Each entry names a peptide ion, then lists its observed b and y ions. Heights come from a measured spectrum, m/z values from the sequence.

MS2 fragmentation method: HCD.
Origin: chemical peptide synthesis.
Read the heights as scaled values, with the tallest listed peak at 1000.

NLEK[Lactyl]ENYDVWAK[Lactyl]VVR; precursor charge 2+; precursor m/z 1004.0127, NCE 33
-----
175.119 / 1000 (y1)
228.134 / 540 (b2)
357.177 / 340 (b3)
373.256 / 375 (y3)
557.293 / 97 (b4)
573.372 / 167 (y4)
644.409 / 245 (y5)
830.488 / 280 (y6)
929.557 / 182 (y7)
1044.584 / 237 (y8)
1207.647 / 158 (y9)
1321.690 / 122 (y10)
1450.733 / 721 (y11)
-----

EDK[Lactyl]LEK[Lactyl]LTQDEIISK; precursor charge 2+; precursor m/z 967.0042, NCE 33
-----
147.113 / 212 (y1)
234.145 / 572 (y2)
245.077 / 73 (b2)
347.229 / 427 (y3)
445.193 / 1000 (b3)
460.313 / 225 (y4)
558.277 / 193 (b4)
589.356 / 182 (y5)
687.320 / 129 (b5)
704.383 / 268 (y6)
832.441 / 208 (y7)
887.436 / 101 (b6)
933.489 / 886 (y8)
1000.520 / 77 (b7)
1046.573 / 667 (y9)
1246.689 / 588 (y10)
1375.731 / 605 (y11)
1488.816 / 269 (y12)
-----

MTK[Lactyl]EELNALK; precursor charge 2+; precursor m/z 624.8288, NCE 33
-----
147.113 / 338 (y1)
233.095 / 217 (b2)
260.197 / 239 (y2)
331.234 / 145 (y3)
433.212 / 89 (b3)
445.277 / 207 (y4)
495.234 / 20 (b8(2+))
508.785 / 232 (y8(2+))
558.361 / 237 (y5)
559.309 / 143 (y9(2+))
562.254 / 49 (b4)
687.404 / 533 (y6)
691.297 / 31 (b5)
816.446 / 1000 (y7)
989.461 / 52 (b8)
1016.562 / 743 (y8)
1117.610 / 321 (y9)
-----

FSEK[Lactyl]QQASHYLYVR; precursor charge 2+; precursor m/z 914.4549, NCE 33
-----
175.119 / 360 (y1)
235.108 / 104 (b2)
274.187 / 206 (y2)
364.150 / 53 (b3)
437.251 / 406 (y3)
550.335 / 303 (y4)
564.266 / 151 (b4)
632.825 / 24 (y10(2+))
692.325 / 67 (b5)
713.398 / 445 (y5)
732.883 / 245 (y11(2+))
797.405 / 101 (y12(2+))
820.384 / 44 (b6)
840.921 / 118 (y13(2+))
850.457 / 467 (y6)
891.421 / 43 (b7)
937.489 / 819 (y7)
1008.526 / 960 (y8)
1115.512 / 104 (b9)
1136.585 / 1000 (y9)
1264.643 / 795 (y10)
1278.575 / 112 (b10)
1391.659 / 76 (b11)
1464.759 / 208 (y11)
1554.722 / 55 (b12)
1593.802 / 75 (y12)
-----

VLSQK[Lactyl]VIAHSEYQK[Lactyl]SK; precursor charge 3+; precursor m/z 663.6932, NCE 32
-----
147.113 / 1000 (y1)
213.160 / 526 (b2)
234.145 / 211 (y2)
300.192 / 171 (b3)
363.195 / 9 (y5(2+))
428.250 / 83 (b4)
434.261 / 154 (y3)
539.762 / 211 (y8(2+))
562.320 / 235 (y4)
575.280 / 258 (y9(2+))
631.822 / 213 (y10(2+))
681.357 / 307 (y11(2+))
714.380 / 52 (b12(2+))
725.383 / 146 (y5)
727.435 / 7 (b6)
781.415 / 458 (y12(2+))
840.519 / 26 (b7)
845.444 / 308 (y13(2+))
854.425 / 17 (y6)
878.467 / 79 (b14(2+))
888.960 / 805 (y14(2+))
941.457 / 276 (y7)
945.502 / 228 (y15(2+))
1078.516 / 66 (y8)
1149.553 / 348 (y9)
1262.638 / 175 (y10)
1361.706 / 92 (y11)
1427.753 / 5 (b12)
-----

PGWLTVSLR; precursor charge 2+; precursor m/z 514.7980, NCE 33
-----
155.081 / 302 (b2)
175.119 / 261 (y1)
288.203 / 114 (y2)
341.161 / 528 (b3)
375.235 / 124 (y3)
454.245 / 105 (b4)
474.303 / 221 (y4)
575.351 / 1000 (y5)
688.435 / 862 (y6)
874.515 / 478 (y7)
931.536 / 993 (y8)
-----

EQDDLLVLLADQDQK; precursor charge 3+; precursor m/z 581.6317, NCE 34
-----
147.113 / 191 (y1)
275.171 / 252 (y2)
390.198 / 177 (y3)
488.162 / 90 (b4)
518.257 / 181 (y4)
601.246 / 260 (b5)
633.284 / 420 (y5)
704.321 / 1000 (y6)
714.330 / 309 (b6)
813.399 / 227 (b7)
817.405 / 667 (y7)
926.483 / 85 (b8)
930.489 / 299 (y8)
1029.557 / 65 (y9)
-----

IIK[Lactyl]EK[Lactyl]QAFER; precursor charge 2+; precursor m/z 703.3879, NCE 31
-----
175.119 / 312 (y1)
227.175 / 213 (b2)
304.162 / 141 (y2)
425.725 / 14 (y6(2+))
427.292 / 257 (b3)
451.230 / 175 (y3)
490.246 / 25 (y7(2+))
522.267 / 309 (y4)
556.334 / 46 (b4)
590.304 / 350 (y8(2+))
616.332 / 6 (b9(2+))
646.846 / 83 (y9(2+))
650.326 / 277 (y5)
756.450 / 15 (b5)
850.442 / 438 (y6)
884.509 / 11 (b6)
955.546 / 21 (b7)
979.484 / 799 (y7)
1179.600 / 1000 (y8)
1292.684 / 71 (y9)
-----